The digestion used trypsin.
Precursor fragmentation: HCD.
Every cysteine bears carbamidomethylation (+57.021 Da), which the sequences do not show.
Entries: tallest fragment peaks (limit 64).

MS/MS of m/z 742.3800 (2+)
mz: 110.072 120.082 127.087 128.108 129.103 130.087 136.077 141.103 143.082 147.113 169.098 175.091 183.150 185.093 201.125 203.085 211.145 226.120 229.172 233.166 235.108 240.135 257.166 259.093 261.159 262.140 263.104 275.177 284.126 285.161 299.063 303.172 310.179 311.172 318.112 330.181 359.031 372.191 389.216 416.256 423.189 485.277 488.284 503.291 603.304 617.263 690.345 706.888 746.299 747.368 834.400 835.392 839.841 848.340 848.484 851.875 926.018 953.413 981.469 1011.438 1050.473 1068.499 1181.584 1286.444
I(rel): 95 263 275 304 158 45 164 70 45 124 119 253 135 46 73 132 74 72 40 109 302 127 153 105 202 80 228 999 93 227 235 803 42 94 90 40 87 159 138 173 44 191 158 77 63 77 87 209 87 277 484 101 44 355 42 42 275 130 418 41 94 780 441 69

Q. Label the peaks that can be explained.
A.
147.11: y1 +K
261.16: y2 +N
389.22: y3 +Q
488.28: y4 +V
690.35: y6 +SD
747.37: y7 +G
834.40: y8 +S
981.47: y9 +F
1068.50: y10 +S
1181.58: y11 +L
303.17: b2 +[Acetyl]-LF
416.26: b3 +L
503.29: b4 +S
129.10: y1-H2O
130.09: y1-NH3
372.19: y3-NH3
285.16: b2-H2O
485.28: b4-H2O
128.11: a1
275.18: a2
201.13: int(LS)
235.11: int(SF)
120.08: F immonium

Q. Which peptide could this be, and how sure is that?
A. [Acetyl]-LFLSFSGSDVQNK
ID confidence: very high
Close rivals: -

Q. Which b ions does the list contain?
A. b2, b3 and b4.

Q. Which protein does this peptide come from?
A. Sorting nexin-8 (SNX8, Q9Y5X2), residues 173 to 185.

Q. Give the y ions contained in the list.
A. y1, y2, y3, y4, y6, y7, y8, y9, y10 and y11.

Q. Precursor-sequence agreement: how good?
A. Compared with the calculated m/z (742.3750), the error amounts to +6.7 ppm.